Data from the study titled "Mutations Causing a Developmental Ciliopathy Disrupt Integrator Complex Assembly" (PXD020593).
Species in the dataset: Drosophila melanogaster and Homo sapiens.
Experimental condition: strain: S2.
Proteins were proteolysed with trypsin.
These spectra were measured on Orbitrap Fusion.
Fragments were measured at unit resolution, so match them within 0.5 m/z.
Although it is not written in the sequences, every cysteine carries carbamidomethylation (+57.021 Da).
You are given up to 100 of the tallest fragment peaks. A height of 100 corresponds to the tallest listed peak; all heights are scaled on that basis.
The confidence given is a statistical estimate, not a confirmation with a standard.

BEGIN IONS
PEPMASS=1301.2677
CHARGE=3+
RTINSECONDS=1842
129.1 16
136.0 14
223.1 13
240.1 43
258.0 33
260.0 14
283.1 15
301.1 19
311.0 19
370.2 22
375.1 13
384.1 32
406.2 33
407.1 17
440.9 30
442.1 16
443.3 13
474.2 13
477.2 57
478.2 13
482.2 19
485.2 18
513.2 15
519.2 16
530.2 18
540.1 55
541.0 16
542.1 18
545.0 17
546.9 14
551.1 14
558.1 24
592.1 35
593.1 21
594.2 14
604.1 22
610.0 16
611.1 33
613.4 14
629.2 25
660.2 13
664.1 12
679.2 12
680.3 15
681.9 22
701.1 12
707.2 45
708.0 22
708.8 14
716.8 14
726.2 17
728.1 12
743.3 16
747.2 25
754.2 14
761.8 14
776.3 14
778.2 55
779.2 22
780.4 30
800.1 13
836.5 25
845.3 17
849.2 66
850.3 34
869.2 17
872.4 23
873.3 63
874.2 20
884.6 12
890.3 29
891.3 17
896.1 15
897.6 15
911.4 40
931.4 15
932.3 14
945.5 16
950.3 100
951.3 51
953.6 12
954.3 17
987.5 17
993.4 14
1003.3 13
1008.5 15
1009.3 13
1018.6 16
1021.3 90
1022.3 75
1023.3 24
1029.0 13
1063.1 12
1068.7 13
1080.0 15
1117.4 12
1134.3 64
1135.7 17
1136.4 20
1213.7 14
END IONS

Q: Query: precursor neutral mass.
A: Mass (neutral) 3900.781 Da, computed as (m/z − 1.00728) × 3.

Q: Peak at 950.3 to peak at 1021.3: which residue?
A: The step is 71.0; alanine (A) has residue mass 71.0 and matches it.

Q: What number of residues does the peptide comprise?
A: Its length is 37 residues.

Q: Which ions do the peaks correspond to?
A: {"406.2": "y3 +CVK", "477.2": "y4 +A", "592.1": "y5 +D", "707.2": "y6 +D", "778.2": "y7 +A", "849.2": "y8 +A", "950.3": "y9 +T", "1021.3": "y10 +A", "1134.3": "y11 +L", "258.0": "b2 +EQ", "558.1": "b5 +SNV", "629.2": "b6 +A", "743.3": "b7 +N", "890.3": "b8 +F", "911.4": "b18(2+)", "954.3": "b19(2+) +S", "1003.3": "y10-18", "540.1": "b5-18", "873.3": "b8-17", "945.5": "b19-18(2+)", "530.2": "a5", "136.0": "immonium Y", "478.2": "y4+i", "541.0": "b5-18+i", "779.2": "y7+i", "850.3": "y8+i", "874.2": "b8-17+i", "891.3": "b8+i", "951.3": "y9+i"}

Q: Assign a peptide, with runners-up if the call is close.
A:
1. EQSNVANFPGHTGPISAISFSENGYYLATAADDACVK (very strong, 99%)